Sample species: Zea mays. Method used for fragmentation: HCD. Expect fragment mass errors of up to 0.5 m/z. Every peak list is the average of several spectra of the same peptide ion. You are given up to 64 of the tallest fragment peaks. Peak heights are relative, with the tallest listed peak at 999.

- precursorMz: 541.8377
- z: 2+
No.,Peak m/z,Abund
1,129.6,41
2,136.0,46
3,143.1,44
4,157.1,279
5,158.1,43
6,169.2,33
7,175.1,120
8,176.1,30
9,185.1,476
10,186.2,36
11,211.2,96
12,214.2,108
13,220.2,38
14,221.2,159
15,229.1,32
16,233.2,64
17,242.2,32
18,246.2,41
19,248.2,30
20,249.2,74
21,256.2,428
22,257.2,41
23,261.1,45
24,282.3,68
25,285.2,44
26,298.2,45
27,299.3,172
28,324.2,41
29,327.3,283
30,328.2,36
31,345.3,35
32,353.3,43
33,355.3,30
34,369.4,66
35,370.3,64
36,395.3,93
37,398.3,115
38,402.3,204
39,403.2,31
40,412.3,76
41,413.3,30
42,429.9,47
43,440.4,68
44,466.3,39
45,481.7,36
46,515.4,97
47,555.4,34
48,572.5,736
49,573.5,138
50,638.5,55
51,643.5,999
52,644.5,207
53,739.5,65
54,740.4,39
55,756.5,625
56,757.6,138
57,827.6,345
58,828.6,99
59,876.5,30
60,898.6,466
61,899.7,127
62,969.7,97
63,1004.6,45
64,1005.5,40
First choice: LAAALAGLGVAR
Assignment confidence: 99%
Modified residues: none | Calculated monoisotopic mass: 1081.6608 Da | Matched intensity: 77% | Bonds covered: 11 of 11
Ions assigned: 157.1 [a2 or y1-H2O], 175.1 [y1], 185.1 [b2], 246.2 [y2], 256.2 [b3], 299.3 [a4], 327.3 [b4], 345.3 [y3], 402.3 [y4], 403.2 [y4+i], 412.3 [a5], 440.4 [b5], 515.4 [y5], 555.4 [y6-NH3], 572.5 [y6], 573.5 [y6+i], 643.5 [y7], 644.5 [y7+i], 739.5 [y8-NH3], 740.4 [y8-NH3+i], 756.5 [y8], 757.6 [y8+i], 827.6 [y9], 828.6 [y9+i], 898.6 [y10], 899.7 [y10+i], 969.7 [y11]